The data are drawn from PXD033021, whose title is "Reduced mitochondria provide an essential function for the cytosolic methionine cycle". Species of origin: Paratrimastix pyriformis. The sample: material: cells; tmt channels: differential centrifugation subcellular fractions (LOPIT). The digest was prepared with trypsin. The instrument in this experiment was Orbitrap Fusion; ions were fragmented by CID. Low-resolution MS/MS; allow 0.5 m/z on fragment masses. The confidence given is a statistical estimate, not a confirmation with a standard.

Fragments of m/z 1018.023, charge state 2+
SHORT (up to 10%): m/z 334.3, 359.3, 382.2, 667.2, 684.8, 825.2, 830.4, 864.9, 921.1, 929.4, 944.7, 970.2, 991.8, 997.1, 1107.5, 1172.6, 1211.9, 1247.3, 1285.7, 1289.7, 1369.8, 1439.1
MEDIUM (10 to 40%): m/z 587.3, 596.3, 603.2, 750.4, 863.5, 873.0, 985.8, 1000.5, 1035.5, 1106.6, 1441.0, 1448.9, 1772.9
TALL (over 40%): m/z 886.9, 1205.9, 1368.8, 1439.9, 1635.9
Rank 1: [TMT6plex]-ELDYLGDAVYAPVHPF
Confidence: almost certain, 99%
PTMs: a TMT 6/10/11-plex tag on the N-terminus | Share of listed intensity explained: 73% | Bonds covered: 11 of 15 | Source protein: Phosphoglycerate kinase (PGK, A0SNX2) | Location: 176-191 | Measured neutral mass: 2034.031 Da | Stretches of unproven order: L2-D3, G6-D7, P12-V13, P15-F16
Peak identities: 359.3 = b1, 382.2 = y3-H2O, 587.3 = b3, 596.3 = y5, 750.4 = b4, 830.4 = y7, 863.5 = b5, 886.9 = b14^2, 929.4 = y8, 1000.5 = y9, 1035.5 = b7, 1106.6 = b8, 1107.5 = b8 M+1, 1172.6 = y11, 1285.7 = y12, 1368.8 = b10, 1369.8 = b10 M+1, 1439.9 = b11, 1441.0 = b11 M+1, 1448.9 = y13, 1635.9 = b13, 1772.9 = b14